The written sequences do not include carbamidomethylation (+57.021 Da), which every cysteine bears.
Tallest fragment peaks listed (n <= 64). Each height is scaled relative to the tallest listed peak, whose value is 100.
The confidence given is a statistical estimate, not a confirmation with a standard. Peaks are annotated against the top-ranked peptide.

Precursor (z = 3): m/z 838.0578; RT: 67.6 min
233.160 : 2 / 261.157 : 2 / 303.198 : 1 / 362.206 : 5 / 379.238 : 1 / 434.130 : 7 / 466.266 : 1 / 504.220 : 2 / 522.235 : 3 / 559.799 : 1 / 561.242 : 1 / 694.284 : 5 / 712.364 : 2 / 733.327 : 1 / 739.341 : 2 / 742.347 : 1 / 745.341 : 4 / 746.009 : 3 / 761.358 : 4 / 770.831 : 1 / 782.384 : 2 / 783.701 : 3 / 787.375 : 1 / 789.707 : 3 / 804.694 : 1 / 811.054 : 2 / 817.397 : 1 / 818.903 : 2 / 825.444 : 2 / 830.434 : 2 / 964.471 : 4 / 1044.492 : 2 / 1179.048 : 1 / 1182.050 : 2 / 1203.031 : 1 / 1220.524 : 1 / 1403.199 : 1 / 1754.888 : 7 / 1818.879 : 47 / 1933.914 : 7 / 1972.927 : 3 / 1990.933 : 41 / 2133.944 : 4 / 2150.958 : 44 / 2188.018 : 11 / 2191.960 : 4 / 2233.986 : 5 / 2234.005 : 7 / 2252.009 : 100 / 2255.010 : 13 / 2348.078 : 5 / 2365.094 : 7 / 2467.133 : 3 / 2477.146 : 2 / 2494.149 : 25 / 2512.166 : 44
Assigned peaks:
303.20: y3
466.27: y4
712.36: y6
825.44: y7
559.80: y10^2+
761.36: y13^2+
1818.88: y16
1933.91: y17
1990.93: y18
2150.96: y19
2252.01: y20
2365.09: y21
261.16: b2
362.21: b3
522.24: b4
694.28: b6
1754.89: y16-CH4SO
1972.93: y18-H2O
2133.94: y19-NH3
2188.02: y20-CH4SO
2234.01: y20-H2O
504.22: b4-H2O
561.24: b5-H2O
2191.96: b19-H2O
2348.08: b21-H2O
2512.17: p
434.13: TCGD internal
Match: FLTCGDPSLQCDHGVIM[Oxidation]VYGVK
Probability: 99%
Theoretical neutral mass: 2511.1596 Da | Backbone bonds with an ion: 12 of 21 | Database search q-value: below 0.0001 | Observed mass: 2511.152 Da | Residues the ladder does not order: P7-L9, Q10-D12, H13-V15, M17-V18, G20-K22

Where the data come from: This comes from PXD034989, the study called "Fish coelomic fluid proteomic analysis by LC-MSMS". The digestion used trypsin. The peptides were measured on timsTOF Pro.